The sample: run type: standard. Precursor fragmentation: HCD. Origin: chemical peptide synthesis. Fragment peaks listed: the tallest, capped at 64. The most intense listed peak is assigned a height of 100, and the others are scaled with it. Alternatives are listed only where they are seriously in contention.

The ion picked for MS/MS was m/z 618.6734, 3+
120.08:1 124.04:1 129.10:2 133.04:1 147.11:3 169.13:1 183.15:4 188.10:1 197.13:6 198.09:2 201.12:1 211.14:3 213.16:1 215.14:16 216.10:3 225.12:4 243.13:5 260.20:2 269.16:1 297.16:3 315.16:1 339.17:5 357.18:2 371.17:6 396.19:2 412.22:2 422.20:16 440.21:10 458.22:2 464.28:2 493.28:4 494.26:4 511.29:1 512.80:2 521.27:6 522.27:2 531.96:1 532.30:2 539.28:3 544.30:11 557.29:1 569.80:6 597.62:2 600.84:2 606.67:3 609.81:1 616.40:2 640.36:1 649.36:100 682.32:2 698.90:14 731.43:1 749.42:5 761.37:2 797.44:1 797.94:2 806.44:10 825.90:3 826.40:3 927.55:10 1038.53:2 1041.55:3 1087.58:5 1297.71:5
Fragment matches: 129.10: y1-H2O, 133.04: Imm-C(cam), 147.11: y1, 169.13: int VP-CO, 183.15: int PI-CO, 188.10: int NT-CO, 197.13: int VP, 198.09: int NT-H2O, 201.12: int TV, 211.14: int PI, 213.16: int VI, 215.14: a2, 216.10: int NT, 225.12: b2-H2O, 243.13: b2, 260.20: y2, 297.16: int NTV-H2O, 315.16: int NTV, 339.17: b3-H2O, 357.18: b3, 371.17: int PIC(cam), 412.22: int NTVP, 440.21: b4-H2O, 458.22: b4, 464.28: y8++, 539.28: b5-H2O, 544.30: y9++, 557.29: b5, 600.84: y10++, 616.40: y5, 640.36: y11-H2O++, 649.36: y11++, 682.32: int PIC(cam)PVD, 698.90: y12++, 731.43: y6, 749.42: y13++, 797.44: y14-H2O++, 797.94: y14-NH3++, 806.44: y14++, 927.55: y8, 1087.58: y9, 1297.71: y11
Rank 1: ELNTVPIC(cam)PVDKEVIK [99%]
PTMs: carbamidomethylation on C8 | Molecular formula: C82H140N20O26S | Theoretical neutral mass: 1852.9968 Da | Mass error: +0.8 ppm | Intensity explained: 80% | Bonds covered: 11 of 15 | Order not fixed by the main ion series: E1-L2, P9-V10, K12-V14